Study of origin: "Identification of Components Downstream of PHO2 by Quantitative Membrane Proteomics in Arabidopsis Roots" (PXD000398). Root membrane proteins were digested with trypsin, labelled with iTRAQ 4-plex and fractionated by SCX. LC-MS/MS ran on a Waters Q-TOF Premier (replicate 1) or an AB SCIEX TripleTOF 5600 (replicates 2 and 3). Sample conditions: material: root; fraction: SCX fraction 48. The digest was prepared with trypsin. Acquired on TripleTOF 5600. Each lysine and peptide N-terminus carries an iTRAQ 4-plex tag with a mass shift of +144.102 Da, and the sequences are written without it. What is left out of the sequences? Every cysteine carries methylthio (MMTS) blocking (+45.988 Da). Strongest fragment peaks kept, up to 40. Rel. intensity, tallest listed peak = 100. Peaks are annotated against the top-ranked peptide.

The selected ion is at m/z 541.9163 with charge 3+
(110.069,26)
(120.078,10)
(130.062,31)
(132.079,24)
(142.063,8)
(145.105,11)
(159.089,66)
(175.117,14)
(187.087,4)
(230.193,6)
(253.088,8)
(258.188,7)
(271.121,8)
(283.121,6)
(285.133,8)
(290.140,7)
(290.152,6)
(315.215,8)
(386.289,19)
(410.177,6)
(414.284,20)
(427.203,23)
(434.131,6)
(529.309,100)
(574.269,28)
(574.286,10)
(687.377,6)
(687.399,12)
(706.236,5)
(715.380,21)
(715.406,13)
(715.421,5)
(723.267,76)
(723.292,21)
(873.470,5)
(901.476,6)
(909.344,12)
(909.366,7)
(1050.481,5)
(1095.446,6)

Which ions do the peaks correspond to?
y1+ +R 175.117
y3+ +HD 427.203
y4+ +F 574.269
y5+ +C 723.267
y6+ +W 909.344
y7+ +W 1095.446
b2+ +LG 315.215
b3+ +V 414.284
b4+ +D 529.309
b5+ +W 715.380
b6+ +W 901.476
b7+ +C 1050.481
y3-NH3+ 410.177
y5-NH3+ 706.236
a3+ 386.289
a6+ 873.470
int FH 285.133
int CFH 434.131
immonium H 110.069
immonium W 159.089

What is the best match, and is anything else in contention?
LGVDWWCFHDR (99%)

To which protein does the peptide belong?
Xylose isomerase (XYLA, Q9FKK7), residues 134 to 144; number of other genes with the same peptide: 4.

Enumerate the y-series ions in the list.
y1, y3, y4, y5, y6 and y7.